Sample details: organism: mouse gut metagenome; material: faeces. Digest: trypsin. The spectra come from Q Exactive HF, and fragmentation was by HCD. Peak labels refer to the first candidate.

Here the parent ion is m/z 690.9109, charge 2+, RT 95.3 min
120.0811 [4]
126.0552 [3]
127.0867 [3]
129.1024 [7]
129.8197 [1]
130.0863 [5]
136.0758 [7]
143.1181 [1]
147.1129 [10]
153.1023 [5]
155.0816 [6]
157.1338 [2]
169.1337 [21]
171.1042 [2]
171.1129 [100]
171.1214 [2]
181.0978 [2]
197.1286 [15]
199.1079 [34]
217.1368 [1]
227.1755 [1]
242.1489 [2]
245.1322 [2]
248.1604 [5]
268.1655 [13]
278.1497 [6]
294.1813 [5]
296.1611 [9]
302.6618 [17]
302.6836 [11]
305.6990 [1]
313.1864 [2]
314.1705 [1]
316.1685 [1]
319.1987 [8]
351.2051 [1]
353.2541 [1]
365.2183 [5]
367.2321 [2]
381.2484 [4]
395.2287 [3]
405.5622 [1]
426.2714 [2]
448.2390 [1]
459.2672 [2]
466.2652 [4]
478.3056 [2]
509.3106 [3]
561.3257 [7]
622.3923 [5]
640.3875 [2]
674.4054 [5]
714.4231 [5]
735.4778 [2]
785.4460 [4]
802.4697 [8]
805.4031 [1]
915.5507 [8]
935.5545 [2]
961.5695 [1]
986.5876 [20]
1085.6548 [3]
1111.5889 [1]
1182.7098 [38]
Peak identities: no assignments
Likeliest peptide: none found
Precursor neutral mass: 1379.807 Da